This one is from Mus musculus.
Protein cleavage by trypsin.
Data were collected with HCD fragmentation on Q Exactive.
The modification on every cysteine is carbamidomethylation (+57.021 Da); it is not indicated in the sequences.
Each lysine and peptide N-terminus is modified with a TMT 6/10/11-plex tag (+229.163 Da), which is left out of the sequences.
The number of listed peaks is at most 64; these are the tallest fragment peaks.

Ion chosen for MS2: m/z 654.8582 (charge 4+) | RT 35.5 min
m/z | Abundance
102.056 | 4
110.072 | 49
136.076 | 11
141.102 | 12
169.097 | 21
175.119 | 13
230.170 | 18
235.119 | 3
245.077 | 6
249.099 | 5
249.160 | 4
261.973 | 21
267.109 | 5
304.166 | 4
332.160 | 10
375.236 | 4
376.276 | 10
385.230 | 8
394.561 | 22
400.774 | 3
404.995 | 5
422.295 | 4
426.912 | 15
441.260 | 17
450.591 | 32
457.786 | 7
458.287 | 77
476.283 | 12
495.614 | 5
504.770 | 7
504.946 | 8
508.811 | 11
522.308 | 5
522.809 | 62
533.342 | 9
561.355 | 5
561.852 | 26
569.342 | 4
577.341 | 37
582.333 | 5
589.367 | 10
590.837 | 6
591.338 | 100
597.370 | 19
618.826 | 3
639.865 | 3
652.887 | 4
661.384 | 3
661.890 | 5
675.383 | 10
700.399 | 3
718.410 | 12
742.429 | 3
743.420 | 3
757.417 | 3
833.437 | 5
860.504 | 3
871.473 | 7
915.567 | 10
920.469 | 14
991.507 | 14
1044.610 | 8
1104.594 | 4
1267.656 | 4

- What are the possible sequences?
  - KVNDEHPAYLASDEITTVR 0.99

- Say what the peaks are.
  591.34  b6^2
458.29  b4^2
522.81  b5^2
110.07  H immonium
450.59  b8^3
394.56  b6^3
169.10  internal PA
230.17  tag ion
426.91  b7^3
991.51  y9
920.47  y8
175.12  y1
476.28  y4
141.10  internal PA-28
718.41  y6
136.08  Y immonium
589.37  y5
332.16  internal PAY
675.38  b8^2
915.57  b4
504.95  b9^3
1044.61  b5
245.08  internal DE
833.44  y7
267.11  internal EH
249.10  internal EH-18
582.33  b6-18^2
1104.59  y10
375.24  y3
102.06  E immonium
1267.66  y11
639.87  b7^2
400.77  b3^2
700.40  y6-18
235.12  internal HP

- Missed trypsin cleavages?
  1 altogether: after K1.

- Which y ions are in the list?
  y1, y3, y4, y5, y6, y7, y8, y9, y10 and y11.

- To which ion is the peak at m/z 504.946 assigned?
  m/z 504.946 is identified as b9^3, representing the first 9 residues (KVNDEHPAY), charge 3+.